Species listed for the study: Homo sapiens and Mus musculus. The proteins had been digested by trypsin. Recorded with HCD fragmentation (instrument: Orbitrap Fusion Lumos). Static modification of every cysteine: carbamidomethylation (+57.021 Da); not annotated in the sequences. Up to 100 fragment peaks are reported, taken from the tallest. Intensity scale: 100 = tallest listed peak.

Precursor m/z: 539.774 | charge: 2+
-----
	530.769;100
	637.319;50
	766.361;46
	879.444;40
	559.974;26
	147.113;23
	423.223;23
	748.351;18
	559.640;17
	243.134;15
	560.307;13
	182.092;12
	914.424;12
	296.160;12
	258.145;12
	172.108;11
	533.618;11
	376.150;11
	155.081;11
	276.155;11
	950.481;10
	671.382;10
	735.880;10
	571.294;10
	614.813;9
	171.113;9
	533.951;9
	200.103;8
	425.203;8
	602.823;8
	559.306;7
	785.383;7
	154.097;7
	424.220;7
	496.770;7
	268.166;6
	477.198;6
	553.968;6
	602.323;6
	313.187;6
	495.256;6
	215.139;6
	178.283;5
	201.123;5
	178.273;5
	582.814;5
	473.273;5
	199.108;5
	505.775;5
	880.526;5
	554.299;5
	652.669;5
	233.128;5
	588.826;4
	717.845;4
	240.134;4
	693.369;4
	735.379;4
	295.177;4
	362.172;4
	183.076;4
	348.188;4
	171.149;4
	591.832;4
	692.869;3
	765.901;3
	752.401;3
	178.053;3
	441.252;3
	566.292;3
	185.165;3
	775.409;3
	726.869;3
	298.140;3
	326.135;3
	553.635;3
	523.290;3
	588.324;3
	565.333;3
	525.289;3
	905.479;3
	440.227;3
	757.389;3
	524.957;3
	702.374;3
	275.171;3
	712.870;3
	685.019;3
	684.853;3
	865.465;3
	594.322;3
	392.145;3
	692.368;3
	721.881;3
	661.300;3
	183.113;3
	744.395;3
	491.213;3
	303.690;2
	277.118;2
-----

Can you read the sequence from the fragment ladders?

In neutral form, the 2+ precursor at m/z 539.774 has a mass of 1077.533 Da.

Here is the y series, read from the C-terminus and starting from water plus a proton (19.018):
y1 147.113: +128.095 = K
y2 276.155: +129.042 = E
y3 423.223: +147.068 = F
y5 637.319: +214.096 = possibly D + V (order not shown)
y6 766.361: +129.042 = E
y7 879.444: +113.083 = L/I
y8 950.481: +71.037 = A
Subtracting the last y ion from MH+: 128.06 = Q

b-ion series, N-terminus onward, starting at 1.007 (a proton):
b2 200.103: +199.096 = possibly A + Q (order not shown)
b3 313.187: +113.084 = L/I

So far the sequence reads QALE(214.096 Da)FEK, with masses in place of the unread parts. Any L could be I.

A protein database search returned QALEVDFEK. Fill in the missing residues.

VD weighs 214.095, for the gap of 214.096.
The whole peptide comes to 1077.534 Da, against 1077.533 measured.

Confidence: 99%
Matched peaks: 147.113 y1 +K, 276.155 y2 +E, 423.223 y3 +F, 637.319 y5 +VD, 766.361 y6 +E, 879.444 y7 +L, 440.227 y7++, 950.481 y8 +A, 200.103 b2 +QA, 313.187 b3 +L, 258.145 y2-H2O, 748.351 y6-H2O, 182.092 b2-H2O, 183.076 b2-NH3, 295.177 b3-H2O, 296.160 b3-NH3, 424.220 b4-H2O, 425.203 b4-NH3, 523.290 b5-H2O, 785.383 b7-H2O, 914.424 b8-H2O, 172.108 a2, 530.769 parent-H2O++, 215.139 LE-CO internal, 243.134 LE internal, 277.118 FE internal, 362.172 VDF internal, 392.145 DFE internal, 491.213 EVDF internal